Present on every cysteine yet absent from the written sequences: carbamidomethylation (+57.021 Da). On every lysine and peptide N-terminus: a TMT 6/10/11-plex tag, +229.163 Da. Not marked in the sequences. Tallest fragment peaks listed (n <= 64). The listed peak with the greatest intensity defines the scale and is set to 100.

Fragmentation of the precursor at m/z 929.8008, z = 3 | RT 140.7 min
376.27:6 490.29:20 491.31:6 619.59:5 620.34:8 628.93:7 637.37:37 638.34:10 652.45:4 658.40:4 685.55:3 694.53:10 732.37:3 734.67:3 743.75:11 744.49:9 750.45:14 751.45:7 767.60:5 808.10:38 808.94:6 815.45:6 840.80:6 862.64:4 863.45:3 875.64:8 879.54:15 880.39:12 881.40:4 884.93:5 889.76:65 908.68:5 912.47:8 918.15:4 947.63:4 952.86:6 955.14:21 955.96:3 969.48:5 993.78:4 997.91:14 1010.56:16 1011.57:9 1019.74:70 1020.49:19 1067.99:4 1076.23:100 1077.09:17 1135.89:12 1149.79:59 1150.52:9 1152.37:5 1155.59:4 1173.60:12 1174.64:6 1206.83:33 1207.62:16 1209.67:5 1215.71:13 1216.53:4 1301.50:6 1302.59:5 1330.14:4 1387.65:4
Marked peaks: 376.27: y1+, 490.29: y2+, 491.31: y2+ isotope, 628.93: b10++, 637.37: y3+, 638.34: y3+ isotope, 652.45: b4+, 694.53: b11++, 743.75: b12++, 750.45: y4+, 751.45: y4+ isotope, 808.10: b13++, 815.45: b5+, 879.54: y5+, 889.76: b14++, 955.14: b15++, 969.48: b7+, 1010.56: y6+, 1011.57: y6+ isotope, 1019.74: b16++, 1076.23: b17++, 1149.79: b18++, 1173.60: y7+, 1174.64: y7+ isotope, 1206.83: b19++, 1387.65: b11+
Hits: {"HDAVYGPADTMVQYMELFNK": "99%"}
Elemental formula: C120[13C]8H193N27[15N]2O36S2 | Precursor error: -0.3 ppm | Bonds covered: 13 of 19 | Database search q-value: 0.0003 | Taxon: Homo sapiens

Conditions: The biological material was derived from Homo sapiens. Sample details: fraction: 18. Protein cleavage by trypsin. The mass spectrometer used was Orbitrap Fusion Lumos, with CID as the fragmentation method. The fragment scans are low resolution (about ±0.5 m/z).